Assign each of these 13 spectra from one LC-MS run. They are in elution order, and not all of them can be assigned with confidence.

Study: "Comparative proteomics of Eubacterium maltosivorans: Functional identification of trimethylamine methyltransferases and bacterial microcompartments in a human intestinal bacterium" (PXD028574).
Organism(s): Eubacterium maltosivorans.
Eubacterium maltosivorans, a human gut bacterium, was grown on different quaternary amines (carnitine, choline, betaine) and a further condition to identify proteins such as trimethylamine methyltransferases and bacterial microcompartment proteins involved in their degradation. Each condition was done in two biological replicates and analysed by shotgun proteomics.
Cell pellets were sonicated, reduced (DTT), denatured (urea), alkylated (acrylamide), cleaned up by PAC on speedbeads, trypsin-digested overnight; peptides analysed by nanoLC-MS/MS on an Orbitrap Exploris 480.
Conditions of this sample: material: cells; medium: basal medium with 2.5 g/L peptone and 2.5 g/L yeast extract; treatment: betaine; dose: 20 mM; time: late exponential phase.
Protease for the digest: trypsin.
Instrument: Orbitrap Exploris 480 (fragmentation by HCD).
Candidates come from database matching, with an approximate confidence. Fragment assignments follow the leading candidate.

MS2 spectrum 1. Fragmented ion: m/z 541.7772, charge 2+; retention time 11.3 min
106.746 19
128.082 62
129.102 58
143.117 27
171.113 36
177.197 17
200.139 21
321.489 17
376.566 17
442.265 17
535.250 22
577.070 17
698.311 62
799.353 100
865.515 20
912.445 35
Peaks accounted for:
y5 535.250
y6 698.311
y7 799.353
y8 912.445
b2 171.113
a2 143.117
Candidate: AVITYTSDGR
Posterior probability: 0.90
Elemental formula: C46H75N13O17 | Calculated monoisotopic mass: 1081.5404 Da | Error: -0.5 ppm

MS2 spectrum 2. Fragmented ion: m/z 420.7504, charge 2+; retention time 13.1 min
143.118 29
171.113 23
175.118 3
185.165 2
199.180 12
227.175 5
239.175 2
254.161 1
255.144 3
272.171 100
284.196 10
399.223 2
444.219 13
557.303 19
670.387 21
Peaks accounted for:
y1 175.118
y2 272.171
y4 444.219
y5 557.303
y6 670.387
b2 171.113
b3 284.196
y2-H2O 254.161
y2-NH3 255.144
a2 143.118
internal II-CO 199.180
internal II 227.175
internal IIGD 399.223
Candidate: AVIIGDPR
Posterior probability: 0.99
Elemental formula: C37H65N11O11 | Calculated monoisotopic mass: 839.4865 Da | Error: -0.3 ppm

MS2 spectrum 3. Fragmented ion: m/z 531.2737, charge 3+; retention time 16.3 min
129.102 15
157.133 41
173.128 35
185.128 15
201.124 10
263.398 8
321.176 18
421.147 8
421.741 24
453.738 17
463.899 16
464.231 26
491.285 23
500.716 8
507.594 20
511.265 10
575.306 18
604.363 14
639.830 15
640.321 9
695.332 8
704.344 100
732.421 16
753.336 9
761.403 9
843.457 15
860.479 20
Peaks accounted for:
y7++ 453.738
y8++ 511.265
y9++ 575.306
y10++ 639.830
y11++ 704.344
y12+++ 507.594
b2 185.128
y11-H2O++ 695.332
a2 157.133
Candidate: AIEEKDEAFIRDR
Posterior probability: 0.90
Elemental formula: C68H110N20O24 | Calculated monoisotopic mass: 1590.8002 Da | Error: -0.6 ppm

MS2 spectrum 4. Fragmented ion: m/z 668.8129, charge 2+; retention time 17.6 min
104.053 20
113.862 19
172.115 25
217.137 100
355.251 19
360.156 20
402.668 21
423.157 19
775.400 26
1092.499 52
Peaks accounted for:
y8 775.400
y11 1092.499
b3 360.156
a2 217.137
M immonium 104.053
Candidate: MIDMANAEVGSAK
Posterior probability: 0.90
Elemental formula: C54H93N15O20S2 | Calculated monoisotopic mass: 1335.6163 Da | Error: -3.8 ppm

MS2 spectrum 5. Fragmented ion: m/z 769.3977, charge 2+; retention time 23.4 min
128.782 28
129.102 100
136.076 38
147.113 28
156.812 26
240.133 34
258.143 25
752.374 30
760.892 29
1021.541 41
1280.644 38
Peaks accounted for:
y1 147.113
y6 752.374
y9 1021.541
y11 1280.644
b2 258.143
y1-H2O 129.102
b2-H2O 240.133
p-NH3++ 760.892
Y immonium 136.076
Candidate: KEMQGIVLEAYEK
Posterior probability: 0.90
Elemental formula: C68H112N16O22S | Calculated monoisotopic mass: 1536.7858 Da | Error: -3.2 ppm

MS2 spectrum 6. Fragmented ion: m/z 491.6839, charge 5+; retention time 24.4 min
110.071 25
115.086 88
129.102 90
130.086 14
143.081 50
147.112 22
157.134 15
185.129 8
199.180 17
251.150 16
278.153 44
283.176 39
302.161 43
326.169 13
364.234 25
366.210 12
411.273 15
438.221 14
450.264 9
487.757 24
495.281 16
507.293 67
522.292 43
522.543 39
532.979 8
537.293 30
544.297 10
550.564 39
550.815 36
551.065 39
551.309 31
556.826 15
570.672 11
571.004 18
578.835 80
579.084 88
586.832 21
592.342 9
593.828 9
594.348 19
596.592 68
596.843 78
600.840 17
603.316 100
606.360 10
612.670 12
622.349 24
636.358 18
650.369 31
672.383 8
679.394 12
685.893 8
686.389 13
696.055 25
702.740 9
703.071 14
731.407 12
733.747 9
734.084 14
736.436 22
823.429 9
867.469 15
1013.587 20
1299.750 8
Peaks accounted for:
y1 147.112
y2 278.153
y5 603.316
y5++ 302.161
y6 731.407
y6++ 366.210
y9 1013.587
y9++ 507.293
y10++ 556.826
y11++ 606.360
y12+++ 450.264
y16+++ 612.670
y17+++ 650.369
y18+++ 696.055
y19+++ 733.747
b2 143.081
b11++ 622.349
y1-H2O 129.102
y1-NH3 130.086
a2 115.086
internal PGK 283.176
internal PVE 326.169
internal LLH 364.234
internal PGKK 411.273
H immonium 110.071
y19+++ isotope 734.084
Candidate: AALLHIKETEHVVPGKKPVEMK
Posterior probability: 0.99
Elemental formula: C111H188N30O30S | Calculated monoisotopic mass: 2453.3828 Da | Error: +0.1 ppm

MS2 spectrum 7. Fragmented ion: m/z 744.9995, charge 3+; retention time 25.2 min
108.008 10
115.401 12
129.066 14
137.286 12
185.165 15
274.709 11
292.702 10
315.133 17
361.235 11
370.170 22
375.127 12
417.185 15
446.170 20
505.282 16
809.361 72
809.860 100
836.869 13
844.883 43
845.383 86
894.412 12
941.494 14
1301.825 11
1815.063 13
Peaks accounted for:
y4 505.282
y8 941.494
y14++ 809.361
y15++ 844.883
y16++ 894.412
b2 129.066
b4 315.133
b5 446.170
y14++ isotope 809.860
y15++ isotope 845.383
Candidate: AGADMVAPSDMMDGHIEAMRK
Posterior probability: 0.90
Elemental formula: C90H149N27O31S4 | Calculated monoisotopic mass: 2231.9796 Da | Error: -1.3 ppm

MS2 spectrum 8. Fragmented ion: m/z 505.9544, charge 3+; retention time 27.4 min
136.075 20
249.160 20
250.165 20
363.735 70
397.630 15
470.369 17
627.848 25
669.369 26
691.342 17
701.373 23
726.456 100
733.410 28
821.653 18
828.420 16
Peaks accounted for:
y6 726.456
y6++ 363.735
Candidate: IETEFGIPIVNKR
Posterior probability: 0.60

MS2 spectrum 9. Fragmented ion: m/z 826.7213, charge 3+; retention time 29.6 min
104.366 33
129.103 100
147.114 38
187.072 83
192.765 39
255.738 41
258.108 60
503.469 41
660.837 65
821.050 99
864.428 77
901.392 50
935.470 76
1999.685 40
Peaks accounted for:
y1 147.114
y8 864.428
y9 935.470
y13++ 660.837
b2 187.072
b3 258.108
b9 901.392
y1-H2O 129.103
p-NH3+++ 821.050
Candidate: DAADDAKDVAADAADKASDTIDSVK
Posterior probability: 0.90
Elemental formula: C100H164N28O45 | Calculated monoisotopic mass: 2477.1405 Da | Error: +0.6 ppm

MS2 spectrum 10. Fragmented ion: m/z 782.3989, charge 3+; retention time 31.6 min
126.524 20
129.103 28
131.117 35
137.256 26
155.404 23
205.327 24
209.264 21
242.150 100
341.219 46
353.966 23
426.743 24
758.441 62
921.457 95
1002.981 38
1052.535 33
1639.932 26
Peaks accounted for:
y7 758.441
y15++ 921.457
y16++ 1002.981
b2 242.150
b3 341.219
y1-H2O 129.103
Candidate: LQVYPEYWEEHLPEGSKLK
Posterior probability: 0.60

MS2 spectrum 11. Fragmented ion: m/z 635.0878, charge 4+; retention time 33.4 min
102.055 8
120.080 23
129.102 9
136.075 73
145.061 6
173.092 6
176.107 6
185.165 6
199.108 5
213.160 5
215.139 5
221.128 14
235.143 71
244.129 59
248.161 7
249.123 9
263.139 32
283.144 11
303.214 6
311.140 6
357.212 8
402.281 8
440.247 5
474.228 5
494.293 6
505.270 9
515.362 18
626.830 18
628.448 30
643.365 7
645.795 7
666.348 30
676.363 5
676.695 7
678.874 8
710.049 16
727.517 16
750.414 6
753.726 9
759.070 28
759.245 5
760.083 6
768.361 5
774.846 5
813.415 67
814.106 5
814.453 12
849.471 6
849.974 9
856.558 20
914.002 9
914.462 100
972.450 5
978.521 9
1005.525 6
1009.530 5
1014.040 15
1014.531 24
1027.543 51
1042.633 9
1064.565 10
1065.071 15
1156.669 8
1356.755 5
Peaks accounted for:
y2 303.214
y3 402.281
y4 515.362
y5 628.448
y6 727.517
y7 856.558
y9 1042.633
y10 1156.669
y11++ 643.365
y12 1356.755
y12++ 678.874
y16++ 849.471
y17++ 914.002
y18++ 978.521
y19++ 1014.040
y19+++ 676.363
y20++ 1064.565
y20+++ 710.049
y21+++ 759.070
y22+++ 813.415
b2 263.139
y1-H2O 129.102
y19-NH3++ 1005.525
b15-NH3++ 768.361
a2 235.143
internal TA 173.092
internal VI-CO 185.165
internal VI 213.160
internal FT-CO 221.128
internal FT 249.123
internal YF-CO 283.144
internal YF 311.140
E immonium 102.055
F immonium 120.080
Y immonium 136.075
y19+++ isotope 676.695
y16++ isotope 849.974
y20++ isotope 1065.071
Candidate: VYFTAEEAKAAAENGEEVILVRK
Posterior probability: 0.99
Elemental formula: C113H181N29O37 | Calculated monoisotopic mass: 2536.3173 Da | Error: +1.9 ppm

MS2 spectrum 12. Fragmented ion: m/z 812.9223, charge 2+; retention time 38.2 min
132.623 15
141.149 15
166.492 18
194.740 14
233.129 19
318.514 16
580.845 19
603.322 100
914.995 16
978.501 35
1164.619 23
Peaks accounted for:
y5 603.322
y8 978.501
y10 1164.619
Candidate: TVPYSVFIDPPFSR
Posterior probability: 0.60

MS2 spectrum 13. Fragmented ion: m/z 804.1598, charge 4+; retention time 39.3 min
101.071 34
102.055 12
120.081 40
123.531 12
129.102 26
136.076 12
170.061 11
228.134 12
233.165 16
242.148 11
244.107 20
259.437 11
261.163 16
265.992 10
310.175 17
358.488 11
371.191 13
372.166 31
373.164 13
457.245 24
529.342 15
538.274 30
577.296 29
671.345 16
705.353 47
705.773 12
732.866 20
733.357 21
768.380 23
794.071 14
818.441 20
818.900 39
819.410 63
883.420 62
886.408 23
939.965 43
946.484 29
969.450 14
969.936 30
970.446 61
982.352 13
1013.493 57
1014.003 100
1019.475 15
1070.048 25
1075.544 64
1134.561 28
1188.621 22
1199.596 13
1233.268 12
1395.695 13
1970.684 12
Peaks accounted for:
y2 310.175
y3 457.245
y12++ 732.866
y13++ 768.380
y14++ 818.900
y15++ 883.420
y16++ 939.965
y17++ 1013.493
y18++ 1070.048
y19++ 1134.561
b5 577.296
b6 705.353
b7 818.441
b8 946.484
b9 1075.544
b9++ 538.274
b10 1188.621
y1-H2O 129.102
internal VQ 228.134
internal QI 242.148
internal IQE 371.191
Q immonium 101.071
E immonium 102.055
F immonium 120.081
Y immonium 136.076
y14++ isotope 819.410
y17++ isotope 1014.003
Candidate: KEGYVQIQEIFLETAANEKEHAEVFYK
Posterior probability: 0.99
Elemental formula: C147H221N35O46 | Calculated monoisotopic mass: 3212.6030 Da | Error: +2.2 ppm